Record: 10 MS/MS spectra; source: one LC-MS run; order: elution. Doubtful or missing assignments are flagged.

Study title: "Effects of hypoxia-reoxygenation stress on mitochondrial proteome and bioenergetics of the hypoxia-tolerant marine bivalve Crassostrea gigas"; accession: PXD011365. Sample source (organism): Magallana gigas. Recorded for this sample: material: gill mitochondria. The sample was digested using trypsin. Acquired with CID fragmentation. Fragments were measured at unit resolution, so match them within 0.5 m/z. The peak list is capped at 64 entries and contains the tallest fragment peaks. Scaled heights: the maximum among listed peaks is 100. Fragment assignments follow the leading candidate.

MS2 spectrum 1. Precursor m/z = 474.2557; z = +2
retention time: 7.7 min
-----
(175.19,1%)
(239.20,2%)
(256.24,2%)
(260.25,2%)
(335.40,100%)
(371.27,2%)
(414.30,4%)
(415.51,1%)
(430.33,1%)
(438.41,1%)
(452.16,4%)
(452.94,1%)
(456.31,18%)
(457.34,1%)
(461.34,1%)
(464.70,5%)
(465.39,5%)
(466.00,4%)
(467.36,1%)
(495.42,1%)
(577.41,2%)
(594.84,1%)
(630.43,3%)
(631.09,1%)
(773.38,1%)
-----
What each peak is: y1 at 175.19, b2-NH3 at 239.20, b3 at 371.27, parent-H2O++ at 465.39
Peptide call: VRDFGTPR (prob. 75%)

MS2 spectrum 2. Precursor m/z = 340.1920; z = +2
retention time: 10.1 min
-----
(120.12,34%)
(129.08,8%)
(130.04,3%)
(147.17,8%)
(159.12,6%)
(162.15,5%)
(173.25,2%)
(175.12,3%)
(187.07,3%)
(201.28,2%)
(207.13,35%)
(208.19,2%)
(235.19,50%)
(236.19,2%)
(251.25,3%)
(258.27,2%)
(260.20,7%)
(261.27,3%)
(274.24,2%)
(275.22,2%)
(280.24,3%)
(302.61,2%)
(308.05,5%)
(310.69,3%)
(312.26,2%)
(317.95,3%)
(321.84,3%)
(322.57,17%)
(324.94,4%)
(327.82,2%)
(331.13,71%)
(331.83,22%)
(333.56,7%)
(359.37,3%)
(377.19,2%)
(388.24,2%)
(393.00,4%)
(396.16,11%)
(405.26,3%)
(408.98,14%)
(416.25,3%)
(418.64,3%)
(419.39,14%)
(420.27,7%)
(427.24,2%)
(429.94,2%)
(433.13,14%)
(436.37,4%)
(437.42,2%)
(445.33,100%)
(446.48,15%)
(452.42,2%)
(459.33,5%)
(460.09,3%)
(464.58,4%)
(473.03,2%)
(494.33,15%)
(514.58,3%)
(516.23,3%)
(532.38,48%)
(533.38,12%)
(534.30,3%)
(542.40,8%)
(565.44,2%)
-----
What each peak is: none
Peptide call: no confident match

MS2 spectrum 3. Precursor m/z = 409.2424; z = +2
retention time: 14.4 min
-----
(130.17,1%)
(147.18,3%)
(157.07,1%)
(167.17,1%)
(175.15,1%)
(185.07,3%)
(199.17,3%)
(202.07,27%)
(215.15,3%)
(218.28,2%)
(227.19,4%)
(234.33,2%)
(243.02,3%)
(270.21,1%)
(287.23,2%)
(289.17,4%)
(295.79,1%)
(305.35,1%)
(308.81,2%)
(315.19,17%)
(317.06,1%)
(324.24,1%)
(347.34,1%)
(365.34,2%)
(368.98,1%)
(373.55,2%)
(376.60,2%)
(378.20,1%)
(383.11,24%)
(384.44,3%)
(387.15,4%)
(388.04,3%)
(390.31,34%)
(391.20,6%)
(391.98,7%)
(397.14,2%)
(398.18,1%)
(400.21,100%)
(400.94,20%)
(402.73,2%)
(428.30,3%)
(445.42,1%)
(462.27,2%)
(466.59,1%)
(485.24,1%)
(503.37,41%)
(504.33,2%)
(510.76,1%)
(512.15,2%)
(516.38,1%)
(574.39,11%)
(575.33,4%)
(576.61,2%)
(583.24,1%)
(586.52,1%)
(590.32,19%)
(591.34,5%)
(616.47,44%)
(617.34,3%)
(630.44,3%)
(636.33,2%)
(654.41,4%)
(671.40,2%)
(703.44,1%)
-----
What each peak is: y1 at 147.18, b2-NH3 at 185.07, b2 at 202.07, y3 at 289.17, y6++ at 308.81, b3 at 315.19, y4 at 390.31, y4 M+1 at 391.20, parent-H2O++ at 400.21, b4 at 428.30, y5 at 503.37, y5 M+1 at 504.33, y6 at 616.47, y6 M+1 at 617.34, b7-NH3 at 654.41, b7 at 671.40
Peptide call: SNLITAAK (prob. 98%)

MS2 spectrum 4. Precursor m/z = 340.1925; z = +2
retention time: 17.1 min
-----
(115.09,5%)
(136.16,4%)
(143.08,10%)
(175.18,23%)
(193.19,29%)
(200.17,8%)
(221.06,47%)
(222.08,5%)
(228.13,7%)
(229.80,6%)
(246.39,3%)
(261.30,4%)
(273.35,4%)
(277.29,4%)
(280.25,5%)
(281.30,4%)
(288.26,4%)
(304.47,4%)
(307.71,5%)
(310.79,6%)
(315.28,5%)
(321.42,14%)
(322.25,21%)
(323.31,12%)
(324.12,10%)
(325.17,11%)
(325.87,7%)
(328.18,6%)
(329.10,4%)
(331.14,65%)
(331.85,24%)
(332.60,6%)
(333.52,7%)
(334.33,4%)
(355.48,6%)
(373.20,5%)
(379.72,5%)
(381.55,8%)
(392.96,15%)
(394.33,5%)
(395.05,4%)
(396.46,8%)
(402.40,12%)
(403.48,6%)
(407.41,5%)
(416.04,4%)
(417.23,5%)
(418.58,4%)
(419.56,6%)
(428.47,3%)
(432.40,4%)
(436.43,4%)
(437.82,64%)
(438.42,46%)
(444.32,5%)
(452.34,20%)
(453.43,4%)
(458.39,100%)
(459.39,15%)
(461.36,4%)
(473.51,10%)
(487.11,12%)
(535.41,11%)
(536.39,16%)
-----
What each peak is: none
Peptide call: no confident match

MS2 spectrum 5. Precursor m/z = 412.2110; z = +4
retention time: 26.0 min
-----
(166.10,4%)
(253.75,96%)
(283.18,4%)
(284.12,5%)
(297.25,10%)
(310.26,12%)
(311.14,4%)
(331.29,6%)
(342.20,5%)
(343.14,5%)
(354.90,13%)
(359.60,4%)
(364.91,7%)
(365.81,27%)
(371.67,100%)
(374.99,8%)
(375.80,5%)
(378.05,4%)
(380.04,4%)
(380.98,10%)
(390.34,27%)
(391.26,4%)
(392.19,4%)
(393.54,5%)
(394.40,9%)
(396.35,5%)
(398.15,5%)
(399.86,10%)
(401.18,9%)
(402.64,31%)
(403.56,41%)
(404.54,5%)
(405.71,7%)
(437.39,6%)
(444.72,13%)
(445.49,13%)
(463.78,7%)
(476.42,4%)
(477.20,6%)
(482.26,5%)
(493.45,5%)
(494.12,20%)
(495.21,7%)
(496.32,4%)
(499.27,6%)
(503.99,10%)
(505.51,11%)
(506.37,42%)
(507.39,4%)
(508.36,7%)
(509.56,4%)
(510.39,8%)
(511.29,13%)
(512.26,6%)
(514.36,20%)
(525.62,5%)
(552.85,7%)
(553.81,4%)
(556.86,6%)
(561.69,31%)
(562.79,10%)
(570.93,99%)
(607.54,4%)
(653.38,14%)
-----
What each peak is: y4++ at 253.75, y2 at 310.26, b9+++ at 380.98, b6++ at 399.86, y4 at 506.37, y4 M+1 at 507.39, b8++ at 514.36, b9++ at 570.93
Peptide call: YRM[Oxidation]SEDKTIPVYK (prob. 85%)

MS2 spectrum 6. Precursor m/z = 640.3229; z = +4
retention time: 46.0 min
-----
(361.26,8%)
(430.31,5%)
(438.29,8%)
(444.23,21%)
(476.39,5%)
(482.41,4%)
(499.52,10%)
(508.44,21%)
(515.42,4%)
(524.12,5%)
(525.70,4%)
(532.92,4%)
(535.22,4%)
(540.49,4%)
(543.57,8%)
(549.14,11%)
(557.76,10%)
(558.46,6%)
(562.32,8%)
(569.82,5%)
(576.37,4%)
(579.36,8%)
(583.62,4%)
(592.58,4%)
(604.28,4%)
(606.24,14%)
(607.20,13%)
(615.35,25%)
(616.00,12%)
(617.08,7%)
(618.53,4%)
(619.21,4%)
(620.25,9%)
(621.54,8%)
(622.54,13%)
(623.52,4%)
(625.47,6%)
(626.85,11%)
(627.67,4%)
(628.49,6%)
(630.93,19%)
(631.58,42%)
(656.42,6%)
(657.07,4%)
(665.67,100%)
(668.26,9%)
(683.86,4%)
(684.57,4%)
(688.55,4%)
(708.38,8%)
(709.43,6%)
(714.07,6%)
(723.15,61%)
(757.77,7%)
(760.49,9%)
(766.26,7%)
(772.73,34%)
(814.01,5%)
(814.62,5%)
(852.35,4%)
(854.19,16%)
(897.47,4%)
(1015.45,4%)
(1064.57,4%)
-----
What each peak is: y12+++ at 444.23, b8++ at 508.44, b9++ at 557.76, b10++ at 615.35, y12++ at 665.67, b5 at 668.26, y13++ at 723.15, y14++ at 772.73, b7 at 852.35, y15++ at 854.19, y16++ at 897.47, b8 at 1015.45
Peptide call: DM[Oxidation]KNYPSYVDPGTVPRPEIVHK (prob. 98%)

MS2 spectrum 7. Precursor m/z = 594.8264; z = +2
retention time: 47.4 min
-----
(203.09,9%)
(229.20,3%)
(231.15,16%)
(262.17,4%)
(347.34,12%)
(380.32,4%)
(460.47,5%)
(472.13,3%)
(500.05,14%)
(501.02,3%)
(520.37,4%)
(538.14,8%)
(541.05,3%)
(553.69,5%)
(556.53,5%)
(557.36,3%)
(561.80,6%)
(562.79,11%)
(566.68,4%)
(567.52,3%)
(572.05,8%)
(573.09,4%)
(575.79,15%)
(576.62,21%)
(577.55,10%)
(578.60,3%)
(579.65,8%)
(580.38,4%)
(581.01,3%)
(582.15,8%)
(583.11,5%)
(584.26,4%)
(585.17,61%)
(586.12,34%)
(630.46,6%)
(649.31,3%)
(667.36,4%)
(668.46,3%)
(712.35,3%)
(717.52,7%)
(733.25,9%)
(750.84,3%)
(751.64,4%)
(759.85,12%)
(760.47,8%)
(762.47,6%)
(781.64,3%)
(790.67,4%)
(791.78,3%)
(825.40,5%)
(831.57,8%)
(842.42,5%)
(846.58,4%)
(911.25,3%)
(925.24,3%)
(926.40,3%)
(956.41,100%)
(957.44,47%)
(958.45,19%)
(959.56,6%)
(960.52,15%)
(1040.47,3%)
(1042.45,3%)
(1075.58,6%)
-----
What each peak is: b2 at 229.20, y3 at 347.34, y4 at 460.47, y6 at 630.46, b7-NH3 at 712.35, y7 at 717.52, b8-NH3 at 825.40, y8 at 831.57, b8 at 842.42, y9 at 960.52, y10 at 1075.58
Peptide call: IDENSGLISIK (prob. 99%)

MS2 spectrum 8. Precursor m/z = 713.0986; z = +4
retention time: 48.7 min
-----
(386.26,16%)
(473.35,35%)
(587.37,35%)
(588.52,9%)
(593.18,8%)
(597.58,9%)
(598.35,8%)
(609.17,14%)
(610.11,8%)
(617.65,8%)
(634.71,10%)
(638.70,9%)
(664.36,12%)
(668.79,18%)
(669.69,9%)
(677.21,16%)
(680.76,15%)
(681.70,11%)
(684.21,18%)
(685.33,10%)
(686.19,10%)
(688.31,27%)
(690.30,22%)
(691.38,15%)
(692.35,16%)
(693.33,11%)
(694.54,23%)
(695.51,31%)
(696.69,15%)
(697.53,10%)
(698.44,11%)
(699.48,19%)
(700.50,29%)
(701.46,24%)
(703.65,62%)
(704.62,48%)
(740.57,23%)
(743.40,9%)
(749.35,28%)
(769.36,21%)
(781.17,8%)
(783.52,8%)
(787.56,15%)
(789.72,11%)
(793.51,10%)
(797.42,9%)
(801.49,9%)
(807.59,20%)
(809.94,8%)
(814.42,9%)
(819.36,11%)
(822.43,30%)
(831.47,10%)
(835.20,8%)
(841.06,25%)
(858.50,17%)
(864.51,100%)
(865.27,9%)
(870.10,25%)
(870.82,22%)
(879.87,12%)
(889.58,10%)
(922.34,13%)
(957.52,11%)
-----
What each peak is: y3 at 386.26, y4 at 473.35, y5 at 587.37, y5 M+1 at 588.52, y6 at 688.31, b7-H2O at 695.51, b7-H2O M+1 at 696.69, b14++ at 740.57, b18++ at 957.52
Peptide call: IQAVDADDKVPNNVVTYAM[Oxidation]TTNSPNR (prob. 75%); or IQAIDADDKVPNNVVSYAM[Oxidation]TTNSPNR (prob. 10%)
The evidence is split between these peptides.

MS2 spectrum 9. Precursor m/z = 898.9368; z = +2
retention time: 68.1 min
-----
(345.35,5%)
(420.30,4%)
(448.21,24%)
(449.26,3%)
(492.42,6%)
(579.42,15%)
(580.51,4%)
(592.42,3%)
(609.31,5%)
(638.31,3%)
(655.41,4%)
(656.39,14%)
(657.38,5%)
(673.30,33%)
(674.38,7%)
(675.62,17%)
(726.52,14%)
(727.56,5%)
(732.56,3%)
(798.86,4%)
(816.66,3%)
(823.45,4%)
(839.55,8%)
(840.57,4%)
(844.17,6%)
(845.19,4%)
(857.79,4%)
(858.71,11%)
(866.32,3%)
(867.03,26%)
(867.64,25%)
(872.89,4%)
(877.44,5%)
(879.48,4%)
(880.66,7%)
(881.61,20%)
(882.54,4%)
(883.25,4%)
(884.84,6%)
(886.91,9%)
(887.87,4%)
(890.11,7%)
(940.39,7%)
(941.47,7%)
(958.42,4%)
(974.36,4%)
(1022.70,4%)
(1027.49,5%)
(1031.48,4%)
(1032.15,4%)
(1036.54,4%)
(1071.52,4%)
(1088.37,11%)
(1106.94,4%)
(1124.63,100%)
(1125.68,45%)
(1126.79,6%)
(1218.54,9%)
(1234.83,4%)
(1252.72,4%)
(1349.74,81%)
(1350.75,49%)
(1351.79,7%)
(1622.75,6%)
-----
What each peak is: y3 at 345.35, b4 at 448.21, b4 M+1 at 449.26, y4 at 492.42, y5 at 579.42, y5 M+1 at 580.51, b6-H2O at 655.41, b6-NH3 at 656.39, b6-NH3 M+1 at 657.38, b6 at 673.30, b6 M+1 at 674.38, y12++ at 675.62, y6 at 726.52, y6 M+1 at 727.56, y13++ at 732.56, y7 at 839.55, y7 M+1 at 840.57, parent-H2O++ at 890.11, b9-H2O at 940.39, b9 at 958.42, b10 at 1071.52, y10 at 1124.63, y10 M+1 at 1125.68, b11 at 1218.54, y11-H2O at 1234.83, y11 at 1252.72, y12 at 1349.74, y12 M+1 at 1350.75, b15 at 1622.75
Peptide call: M[Oxidation]EGNPQPSTLFSFAVR (prob. 99%)

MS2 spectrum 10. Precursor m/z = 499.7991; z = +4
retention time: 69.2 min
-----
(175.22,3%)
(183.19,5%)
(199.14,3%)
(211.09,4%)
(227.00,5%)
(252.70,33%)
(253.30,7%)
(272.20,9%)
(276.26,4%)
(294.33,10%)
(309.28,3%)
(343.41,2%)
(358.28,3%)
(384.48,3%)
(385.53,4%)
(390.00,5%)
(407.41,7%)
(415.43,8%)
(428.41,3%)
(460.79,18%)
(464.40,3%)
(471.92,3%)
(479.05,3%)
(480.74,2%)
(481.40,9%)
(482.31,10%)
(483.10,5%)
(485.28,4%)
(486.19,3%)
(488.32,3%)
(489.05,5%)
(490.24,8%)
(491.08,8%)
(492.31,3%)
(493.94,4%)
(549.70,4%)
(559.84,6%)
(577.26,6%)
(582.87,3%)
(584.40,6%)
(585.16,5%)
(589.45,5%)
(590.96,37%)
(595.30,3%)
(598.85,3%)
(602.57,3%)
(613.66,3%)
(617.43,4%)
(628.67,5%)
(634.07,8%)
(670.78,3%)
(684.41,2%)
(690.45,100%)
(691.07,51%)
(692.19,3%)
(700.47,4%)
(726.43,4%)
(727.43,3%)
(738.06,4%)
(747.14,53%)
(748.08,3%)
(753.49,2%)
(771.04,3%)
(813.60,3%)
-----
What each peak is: y4++ at 252.70, y2 at 294.33, y3 at 407.41, y7++ at 415.43, y15+++ at 590.96, y5 at 617.43, b12++ at 690.45, b13++ at 747.14
Peptide call: IIILKDIKDDPDIPIFK (prob. 85%)